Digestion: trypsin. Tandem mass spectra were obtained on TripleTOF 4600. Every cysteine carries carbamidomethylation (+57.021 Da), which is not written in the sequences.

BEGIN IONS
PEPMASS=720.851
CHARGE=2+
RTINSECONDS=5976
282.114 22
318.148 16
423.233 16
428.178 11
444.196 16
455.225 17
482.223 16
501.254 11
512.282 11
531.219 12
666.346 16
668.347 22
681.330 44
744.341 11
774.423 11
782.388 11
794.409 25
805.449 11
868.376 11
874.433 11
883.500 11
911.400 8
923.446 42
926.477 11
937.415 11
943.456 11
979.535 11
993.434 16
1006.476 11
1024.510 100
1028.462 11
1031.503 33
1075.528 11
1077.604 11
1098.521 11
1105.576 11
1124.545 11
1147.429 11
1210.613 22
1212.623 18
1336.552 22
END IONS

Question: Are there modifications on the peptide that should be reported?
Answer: No, none.

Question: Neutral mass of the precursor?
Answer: By the relation M = (m/z − 1.00728) × 2, M is 1439.687 Da.

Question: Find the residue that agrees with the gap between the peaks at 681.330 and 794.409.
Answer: A difference of 113.079 is observed; it matches leucine or isoleucine (L/I), residue mass 113.084.

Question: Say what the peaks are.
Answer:
* 423.233 = y3 +TFR
* 681.330 = y5 +EE
* 794.409 = y6 +I
* 923.446 = y7 +E
* 1024.510 = y8 +T
* 1210.613 = y10 +SV
* 1006.476 = y8-18
* 1105.576 = y9-18

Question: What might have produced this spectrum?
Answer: ETSVTEIEETFR
Confidence: secure, 99%

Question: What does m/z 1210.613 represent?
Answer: That peak, m/z 1210.613, is y10: the last 10 residues (SVTEIEETFR), charge 1+.

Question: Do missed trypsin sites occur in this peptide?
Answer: Missed cleavages: none.

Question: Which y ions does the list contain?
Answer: y3, y5, y6, y7, y8 and y10.

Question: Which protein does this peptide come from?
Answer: V-type proton ATPase subunit F (atp6s14, Q9I8H3), residues 33 to 44 (other genes whose proteins hold it: 4).